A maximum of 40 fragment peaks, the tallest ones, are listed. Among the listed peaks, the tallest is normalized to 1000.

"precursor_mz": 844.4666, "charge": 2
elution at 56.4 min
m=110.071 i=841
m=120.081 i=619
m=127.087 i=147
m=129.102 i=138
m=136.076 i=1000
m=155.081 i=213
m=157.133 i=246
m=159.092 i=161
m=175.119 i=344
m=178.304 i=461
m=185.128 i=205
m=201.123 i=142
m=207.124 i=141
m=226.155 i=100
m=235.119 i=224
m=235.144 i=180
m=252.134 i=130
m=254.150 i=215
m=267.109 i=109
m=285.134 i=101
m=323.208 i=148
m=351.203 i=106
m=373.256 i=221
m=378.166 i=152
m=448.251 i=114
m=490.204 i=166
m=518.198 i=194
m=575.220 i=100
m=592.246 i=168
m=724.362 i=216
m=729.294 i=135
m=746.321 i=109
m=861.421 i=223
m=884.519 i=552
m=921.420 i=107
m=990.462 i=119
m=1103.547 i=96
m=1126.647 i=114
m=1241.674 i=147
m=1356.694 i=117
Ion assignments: y1 +R at 175.12 | y3 +VV at 373.26 | y8 at 884.52 | y10 +LE at 1126.65 | y11 +D at 1241.67 | b2 +AI at 185.13 | a2 at 157.13 | internal YVD at 378.17 | immonium Y at 136.08
Top candidate: AIYVDLEPTVVDVVR
Conf.: 90%
Modified residues: none
Mass error: -0.3 ppm
Share of listed intensity explained: 33%
Cleavages seen: 6 of 14
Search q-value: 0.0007
Source protein: Tubulin alpha chain (O3P69_007253, A0AAW0V2A5)
Taxon: Scylla paramamosain
Neutral mass: 1686.919 Da

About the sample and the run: Source species: Scylla paramamosain. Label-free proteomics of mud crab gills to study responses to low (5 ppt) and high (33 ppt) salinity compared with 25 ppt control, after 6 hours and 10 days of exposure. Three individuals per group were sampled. enzyme=trypsin. The measurements used Orbitrap Fusion Lumos as the mass spectrometer and HCD for fragmentation.